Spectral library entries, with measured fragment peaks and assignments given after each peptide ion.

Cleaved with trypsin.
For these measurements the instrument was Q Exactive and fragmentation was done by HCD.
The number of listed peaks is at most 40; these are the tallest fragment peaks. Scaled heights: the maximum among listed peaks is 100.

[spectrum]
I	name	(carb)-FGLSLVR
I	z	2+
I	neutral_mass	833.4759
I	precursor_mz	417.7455
m/z (Th)	Relative	ion
182.045	6
185.165	3
187.144	4
188.070	4
189.087	19
191.082	13	b1
201.124	9	internal LS
205.097	18
215.139	4
217.082	8
231.114	3
240.134	4	internal GLS-H2O
248.104	14	b2
257.161	15	y2-NH3
258.145	6	internal GLS
274.188	9	y2
312.138	4
338.672	4
344.653	3
353.219	6
361.674	7
370.245	4	y3-NH3
387.273	14	y3
399.869	6
456.188	3
457.277	4	y4-NH3
474.304	77	y4
488.173	3
500.212	7
560.154	7
583.172	9
587.388	29	y5
595.282	3
609.372	3
622.278	3
623.277	5
626.400	7	y6-H2O
627.380	4	y6-NH3
631.196	4
644.410	100	y6
Assignment confidence: probable

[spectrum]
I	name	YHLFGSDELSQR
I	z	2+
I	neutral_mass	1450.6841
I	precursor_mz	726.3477
m/z (Th)	Relative	ion
223.156	10	internal HL-CO
226.119	11
228.113	13
235.072	7
251.151	11	internal HL
258.109	11
273.135	22	a2
284.103	31
301.130	100	b2
329.183	7	internal LSQ
352.163	8
357.177	7
396.202	7	b3-H2O
414.215	32	b3
425.262	7
475.264	7
503.296	11	y4
540.292	12
573.303	9
603.319	8
632.338	33	y5
639.299	7	b11++
674.357	22
764.360	9
791.384	7
792.383	9
823.396	7
833.378	8
834.386	8
851.388	21
891.416	31	y8
904.459	8
917.464	16
996.514	6
1032.492	10
1038.486	60	y9
1095.582	7
1103.522	13
1133.552	7	y10-H2O
1151.571	58	y10
Assignment confidence: confident